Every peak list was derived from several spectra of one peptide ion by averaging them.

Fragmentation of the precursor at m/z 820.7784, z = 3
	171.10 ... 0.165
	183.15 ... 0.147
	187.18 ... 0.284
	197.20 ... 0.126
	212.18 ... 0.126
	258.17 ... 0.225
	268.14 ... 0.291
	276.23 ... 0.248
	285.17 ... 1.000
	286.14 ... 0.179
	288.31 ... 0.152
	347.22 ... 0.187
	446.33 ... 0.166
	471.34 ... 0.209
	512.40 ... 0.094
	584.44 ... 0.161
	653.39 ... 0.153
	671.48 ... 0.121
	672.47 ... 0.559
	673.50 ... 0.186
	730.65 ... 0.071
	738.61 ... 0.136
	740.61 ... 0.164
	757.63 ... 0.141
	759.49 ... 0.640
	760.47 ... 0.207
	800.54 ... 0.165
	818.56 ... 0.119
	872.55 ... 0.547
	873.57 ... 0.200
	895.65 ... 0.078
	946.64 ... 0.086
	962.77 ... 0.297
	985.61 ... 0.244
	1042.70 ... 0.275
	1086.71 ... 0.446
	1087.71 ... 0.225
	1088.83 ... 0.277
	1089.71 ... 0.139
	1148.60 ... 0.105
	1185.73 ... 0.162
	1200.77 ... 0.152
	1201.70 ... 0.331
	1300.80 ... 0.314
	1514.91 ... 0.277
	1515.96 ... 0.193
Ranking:
* FHSVISFKPTMVTILSPEVAEK, 99%
Elemental formula: C114H182N26O32S | Calculated mass: 2459.3134 Da | Bond coverage: 15 of 21 | Stretches of unproven order: F1-H2, S3-V4, I5-S6, P9-M11, E21-K22
Peak annotations:
- y2-H2O, 258.17
- y2, 276.23
- b2, 285.17
- y5^2, 288.31
- y3, 347.22
- y4, 446.33
- b4, 471.34
- b5 or y11-H2O^2, 584.44
- b6-H2O, 653.39
- b6, 671.48
- y6, 672.47
- y6 13C, 673.50
- b13^2, 738.61
- y7, 759.49
- y7 13C, 760.47
- b7-H2O, 800.54
- b7, 818.56
- y8, 872.55
- y8 13C, 873.57
- b8, 946.64
- y9, 985.61
- y10, 1086.71
- y10 13C, 1087.71
- y20^2, 1088.83
- y11, 1185.73
- y14, 1514.91
- y14 13C, 1515.96

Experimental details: This one is from Zea mays. The experiment used HCD for fragmentation. Fragment m/z values are accurate only to about 0.5.